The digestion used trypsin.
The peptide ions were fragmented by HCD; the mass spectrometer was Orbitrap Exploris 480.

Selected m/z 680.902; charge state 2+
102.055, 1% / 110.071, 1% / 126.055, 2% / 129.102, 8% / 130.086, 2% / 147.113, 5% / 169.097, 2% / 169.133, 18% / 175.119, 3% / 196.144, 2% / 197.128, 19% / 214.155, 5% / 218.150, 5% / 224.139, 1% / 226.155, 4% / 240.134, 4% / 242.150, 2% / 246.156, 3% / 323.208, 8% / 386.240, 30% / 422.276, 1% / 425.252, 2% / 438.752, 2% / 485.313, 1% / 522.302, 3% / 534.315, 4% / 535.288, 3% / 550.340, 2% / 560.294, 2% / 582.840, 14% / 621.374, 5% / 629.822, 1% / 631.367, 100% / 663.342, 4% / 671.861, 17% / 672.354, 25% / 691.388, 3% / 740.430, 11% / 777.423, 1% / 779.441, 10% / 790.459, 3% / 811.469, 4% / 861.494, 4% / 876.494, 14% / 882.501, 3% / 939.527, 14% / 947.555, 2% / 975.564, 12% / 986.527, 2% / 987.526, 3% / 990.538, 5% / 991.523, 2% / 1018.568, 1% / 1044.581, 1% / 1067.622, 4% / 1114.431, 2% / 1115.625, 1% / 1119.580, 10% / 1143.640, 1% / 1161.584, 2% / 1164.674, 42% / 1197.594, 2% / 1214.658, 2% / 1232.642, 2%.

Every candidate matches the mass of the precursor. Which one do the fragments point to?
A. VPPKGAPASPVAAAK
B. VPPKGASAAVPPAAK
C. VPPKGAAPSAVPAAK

C

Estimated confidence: very strong
Identified fragments:
631.367  y_14(2+)
1164.674  y_13
386.240  y_4
197.128  b_2
169.133  a_2
939.527  y_11
876.494  b_10
582.840  y_13(2+)
975.564  b_11
740.430  y_8
129.102  y_1-18
323.208  internal PPK
218.150  y_2
621.374  b_7
147.113  y_1
1067.622  y_12
811.469  y_9
226.155  internal PK
534.315  y_12(2+)
240.134  internal AAP
522.302  internal PPKGAA
882.501  y_10
130.086  y_1-17
425.252  internal PKGAA
169.097  internal AP
438.752  b_10(2+)
550.340  b_6
422.276  b_4
485.313  y_5